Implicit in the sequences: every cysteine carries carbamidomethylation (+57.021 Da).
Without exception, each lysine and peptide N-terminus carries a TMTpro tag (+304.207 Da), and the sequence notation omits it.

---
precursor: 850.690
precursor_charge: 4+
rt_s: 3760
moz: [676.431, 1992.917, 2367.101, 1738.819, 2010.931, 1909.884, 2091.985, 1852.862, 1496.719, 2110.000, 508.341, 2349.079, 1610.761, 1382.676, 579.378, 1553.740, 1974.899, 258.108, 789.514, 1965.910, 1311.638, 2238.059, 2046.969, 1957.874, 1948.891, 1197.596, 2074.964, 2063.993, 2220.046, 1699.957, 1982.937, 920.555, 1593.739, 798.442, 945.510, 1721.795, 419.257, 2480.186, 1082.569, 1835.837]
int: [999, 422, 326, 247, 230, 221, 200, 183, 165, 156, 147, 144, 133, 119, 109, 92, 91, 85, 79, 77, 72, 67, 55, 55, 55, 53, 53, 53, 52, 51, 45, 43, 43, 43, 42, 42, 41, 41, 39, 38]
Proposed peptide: GGPPGQFHDNANGGQNGTVQEIMIPAGK
Estimated confidence: 0.99
Modifications: only the fixed ones | Elemental formula: C134[13C]14H233N39[15N]4O46S | Theoretical neutral mass: 3398.7287 Da | Intensity explained: 91% | Protein's organism: Rattus norvegicus | Neutral mass: 3398.731 Da
Annotated peaks:
- 258.11: int. QE
- 419.26: b2
- 508.34: y2
- 579.38: y3
- 676.43: y4
- 789.51: y5
- 798.44: b6
- 920.56: y6
- 945.51: b7
- 1082.57: b8
- 1197.60: b9
- 1311.64: b10
- 1382.68: b11
- 1496.72: b12
- 1553.74: b13
- 1593.74: b14-NH3
- 1610.76: b14
- 1721.80: b15-NH3
- 1738.82: b15
- 1835.84: b16-NH3
- 1852.86: b16
- 1909.88: b17
- 1982.94: a18
- 1992.92: b18-H2O
- 2010.93: b18
- 2091.99: b19-H2O
- 2110.00: b19
- 2220.05: b20-H2O
- 2238.06: b20
- 2349.08: b21-H2O
- 2367.10: b21
- 2480.19: b22

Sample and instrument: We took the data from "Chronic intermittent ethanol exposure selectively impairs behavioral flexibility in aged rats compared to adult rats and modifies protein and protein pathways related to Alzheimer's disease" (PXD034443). The sample under study is from Rattus norvegicus. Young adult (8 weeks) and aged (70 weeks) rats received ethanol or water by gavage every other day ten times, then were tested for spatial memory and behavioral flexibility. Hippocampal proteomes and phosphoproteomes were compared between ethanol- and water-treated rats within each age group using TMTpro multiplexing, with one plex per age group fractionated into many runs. The sample: material: hippocampus; time: aged (70 weeks old at start); tmt mix: ethanol gavage and water gavage rats; fraction: 24. The peptides result from digestion with trypsin. MS used: Q Exactive HF.